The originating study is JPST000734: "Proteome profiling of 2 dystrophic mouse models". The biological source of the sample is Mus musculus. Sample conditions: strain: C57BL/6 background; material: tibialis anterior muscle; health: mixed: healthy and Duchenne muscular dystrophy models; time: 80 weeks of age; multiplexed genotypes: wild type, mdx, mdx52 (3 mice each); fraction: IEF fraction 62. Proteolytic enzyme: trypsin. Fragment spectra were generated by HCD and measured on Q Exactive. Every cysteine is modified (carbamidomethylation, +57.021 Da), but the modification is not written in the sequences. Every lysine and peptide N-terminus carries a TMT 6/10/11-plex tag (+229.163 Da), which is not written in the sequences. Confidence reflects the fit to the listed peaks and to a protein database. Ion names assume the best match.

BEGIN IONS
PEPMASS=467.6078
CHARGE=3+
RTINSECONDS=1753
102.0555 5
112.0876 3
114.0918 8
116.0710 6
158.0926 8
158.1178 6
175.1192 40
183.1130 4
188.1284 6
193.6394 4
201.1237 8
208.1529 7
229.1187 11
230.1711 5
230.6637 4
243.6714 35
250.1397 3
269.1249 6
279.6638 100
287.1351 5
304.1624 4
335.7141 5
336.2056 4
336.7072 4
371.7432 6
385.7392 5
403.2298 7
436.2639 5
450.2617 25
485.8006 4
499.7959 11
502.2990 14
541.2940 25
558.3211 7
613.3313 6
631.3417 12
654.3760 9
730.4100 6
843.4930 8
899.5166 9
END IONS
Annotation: 175.1192: y1+; 304.1624: y2+; 403.2298: y3+; 502.2990: y4+; 631.3417: y5+; 730.4100: y6+; 843.4930: y7+; 193.6394: b1++; 558.3211: b3+; 279.6638: b3++; 336.2056: b4++; 385.7392: b5++; 899.5166: b6+; 450.2617: b6++; 499.7959: b7++; 158.0926: y1-NH3+; 287.1351: y2-NH3+; 613.3313: y5-H2O+; 541.2940: b3-NH3+; 654.3760: b4-NH3+; 201.1237: internal DI-CO; 229.1187: internal DI; 102.0555: immonium E; 112.0876: immonium R-NH3; 230.1711: whole tag
Proposed peptide: RGDIVEVVER
P(correct): 99%
Theoretical neutral mass: 1399.7986 Da
Bond coverage: 8 of 9
Protein: GRB2-related adapter protein (Grap, Q9CX99)
Protein positions: 181-190
Species: Mus musculus
Precursor neutral mass: 1399.802 Da
Stretches of unproven order: G2-D3